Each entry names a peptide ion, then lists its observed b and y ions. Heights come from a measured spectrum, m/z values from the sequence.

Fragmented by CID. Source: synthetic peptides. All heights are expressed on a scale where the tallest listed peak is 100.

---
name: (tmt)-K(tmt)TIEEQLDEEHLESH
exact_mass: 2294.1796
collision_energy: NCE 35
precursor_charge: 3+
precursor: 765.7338
Mz: [243.11, 311.65, 344.74, 372.15, 401.28, 465.80, 485.24, 498.21, 530.33, 554.75, 587.43, 594.36, 618.78, 622.29, 650.90, 683.30, 688.48, 708.41, 747.82, 751.34, 772.93, 801.56, 837.45, 880.38, 905.98, 930.60, 962.53, 995.41, 1027.05, 1059.65, 1070.56, 1108.49, 1187.70, 1236.55, 1300.79, 1365.59, 1415.81, 1673.90]
intensity: [7, 4, 4, 5, 7, 16, 9, 1, 17, 3, 9, 21, 4, 12, 25, 13, 14, 100, 24, 12, 27, 3, 85, 12, 63, 5, 36, 9, 90, 7, 42, 4, 3, 1, 2, 1, 6, 4]
ion: ["y2", "y5++", "b2++", "y3", "b3++", "b4++", "y4", "y8++", "b5++", "y9++", "b1", "b6++", "y10++", "y5", "b7++", "y11++", "b2", "b8++", "y12++", "y6", "b9++", "b3", "b10++", "y7", "b11++", "b4", "b12++", "y8", "b13++", "b5", "b14++", "y9", "b6", "y10", "b7", "y11", "b8", "b10"]

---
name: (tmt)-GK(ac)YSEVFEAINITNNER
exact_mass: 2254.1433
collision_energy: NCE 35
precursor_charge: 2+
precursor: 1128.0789
Mz: [418.20, 457.30, 487.26, 532.25, 587.30, 606.31, 620.36, 633.30, 641.83, 660.83, 698.37, 707.39, 710.36, 746.38, 755.39, 774.89, 811.93, 818.40, 836.44, 860.42, 862.46, 899.93, 919.48, 935.50, 973.51, 976.50, 984.99, 1041.02, 1044.54, 1082.57, 1173.59, 1211.61, 1282.65, 1320.65, 1395.74, 1419.72, 1509.78, 1548.77, 1622.86, 1635.80, 1723.91, 1798.86, 1837.95, 1952.00]
intensity: [5, 42, 1, 10, 3, 6, 35, 29, 7, 7, 5, 26, 2, 22, 2, 8, 10, 12, 100, 74, 17, 7, 8, 74, 35, 8, 6, 9, 69, 53, 29, 60, 51, 52, 32, 24, 15, 15, 12, 15, 3, 8, 2, 2]
ion: ["y3", "b2", "y8++", "y4", "y10++", "b8++", "b3", "y5", "b9++", "y11++", "b10++", "b4", "y12++", "y6", "b11++", "y13++", "b12++", "y14++", "b5", "y7", "b13++", "y15++", "b14++", "b6", "y8", "b15++", "y16++", "b16++", "y9", "b7", "y10", "b8", "b9", "y11", "b10", "y12", "b11", "y13", "b12", "y14", "b13", "y15", "b14", "b15"]

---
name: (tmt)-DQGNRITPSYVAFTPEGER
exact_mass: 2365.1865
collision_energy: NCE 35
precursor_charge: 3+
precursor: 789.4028
Mz: [294.14, 304.16, 345.20, 361.18, 400.71, 418.20, 457.26, 473.26, 490.23, 503.25, 507.78, 530.28, 556.31, 584.79, 587.28, 599.82, 628.30, 644.32, 676.83, 681.35, 688.33, 727.35, 730.89, 766.41, 800.42, 835.39, 839.94, 861.94, 890.46, 906.43, 913.51, 918.97, 938.99, 947.48, 1003.51, 1005.50, 1011.51, 1014.55, 1032.02, 1096.54, 1111.61, 1168.56, 1198.64, 1255.60, 1352.65, 1361.70, 1453.70, 1460.77, 1531.81, 1566.78, 1678.88, 1779.92]
intensity: [3, 1, 30, 29, 19, 1, 9, 10, 3, 3, 13, 11, 9, 7, 39, 20, 6, 17, 7, 61, 20, 11, 59, 100, 6, 41, 67, 10, 66, 61, 13, 7, 11, 14, 87, 26, 89, 17, 9, 71, 3, 11, 3, 6, 24, 3, 4, 3, 4, 6, 1, 3]
ion: ["y5++", "y2", "b1", "y3", "b5++", "y7++", "b6++", "b2", "y4", "y9++", "b7++", "b3", "b8++", "y10++", "y5", "b9++", "y11++", "b4", "y12++", "b10++", "y6", "y13++", "b11++", "b12++", "b5", "y7", "b13++", "y15++", "b14++", "y8", "b6", "y16++", "b15++", "y17++", "b16++", "y9", "y18++", "b7", "b17++", "b18++", "b8", "y10", "b9", "y11", "y12", "b10", "y13", "b11", "b12", "y14", "b13", "b14"]

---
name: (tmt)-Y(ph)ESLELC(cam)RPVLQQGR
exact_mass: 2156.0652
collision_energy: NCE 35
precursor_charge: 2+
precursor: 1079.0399
Mz: [360.20, 399.24, 473.20, 477.29, 488.26, 557.30, 601.34, 602.24, 613.84, 678.36, 680.81, 689.27, 700.41, 729.34, 734.91, 778.42, 797.46, 802.36, 835.41, 842.94, 899.44, 931.40, 953.56, 963.47, 991.98, 1044.49, 1113.59, 1204.52, 1226.68, 1355.72, 1360.62, 1468.81, 1555.84, 1556.74, 1669.82, 1684.88, 1797.88, 1925.94, 1982.96]
intensity: [10, 8, 24, 7, 15, 6, 34, 34, 15, 7, 5, 19, 13, 15, 15, 52, 100, 28, 21, 19, 23, 90, 41, 35, 45, 66, 27, 12, 66, 19, 37, 9, 33, 25, 21, 4, 10, 4, 3]
ion: ["y3", "y7++", "b1", "y8++", "y4", "y9++", "y5", "b2", "y10++", "y11++", "b8++", "b3", "y6", "b9++", "y12++", "y13++", "y7", "b4", "b11++", "y14++", "b12++", "b5", "y8", "b13++", "b14++", "b6", "y9", "b7", "y10", "y11", "b8", "y12", "y13", "b10", "b11", "y14", "b12", "b13", "b14"]

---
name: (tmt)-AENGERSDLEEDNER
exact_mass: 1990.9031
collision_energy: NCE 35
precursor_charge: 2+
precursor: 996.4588
Mz: [301.21, 304.16, 418.20, 430.25, 452.70, 533.23, 544.29, 601.31, 631.78, 662.27, 665.83, 724.82, 730.36, 781.84, 787.86, 791.32, 844.88, 846.36, 886.46, 904.40, 909.40, 973.49, 1019.43, 1088.52, 1106.46, 1201.60, 1262.56, 1330.64, 1448.62, 1459.69, 1562.67, 1574.71, 1688.76, 1817.80]
intensity: [2, 1, 47, 8, 1, 13, 7, 7, 2, 24, 6, 2, 24, 27, 24, 4, 11, 2, 15, 98, 30, 7, 4, 100, 16, 5, 9, 23, 2, 12, 3, 56, 2, 15]
ion: ["b1", "y2", "y3", "b2", "y7++", "y4", "b3", "b4", "y10++", "y5", "b10++", "y12++", "b5", "y13++", "b12++", "y6", "b13++", "y14++", "b6", "y7", "b14++", "b7", "y8", "b8", "y9", "b9", "y10", "b10", "y12", "b11", "y13", "b12", "b13", "b14"]

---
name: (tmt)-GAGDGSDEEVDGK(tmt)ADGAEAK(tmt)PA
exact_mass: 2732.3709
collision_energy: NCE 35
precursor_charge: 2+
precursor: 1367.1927
Mz: [415.25, 530.28, 587.30, 615.40, 674.33, 736.93, 744.45, 789.36, 794.44, 872.50, 873.93, 908.50, 918.40, 931.44, 973.02, 987.53, 995.47, 1030.53, 1047.44, 1058.57, 1074.05, 1095.51, 1102.56, 1146.51, 1188.58, 1261.54, 1274.14, 1318.56, 1322.67, 1472.85, 1587.87, 1675.82, 1746.85, 1861.88, 1945.03, 1989.94]
intensity: [1, 22, 2, 4, 2, 13, 7, 22, 4, 69, 17, 5, 6, 7, 7, 4, 3, 2, 5, 5, 9, 1, 29, 4, 3, 100, 52, 61, 8, 88, 2, 6, 3, 40, 12, 1]
ion: ["b3", "b4", "b5", "y4", "b6", "y11++", "y5", "b7", "y12++", "y7", "b14++", "y14++", "b8", "b15++", "y15++", "y8", "b17++", "y16++", "b9", "y9", "y17++", "b19++", "y18++", "b10", "y20++", "b11", "b20++", "b12", "b21++", "y11", "y12", "b13", "b14", "b15", "y15", "b17"]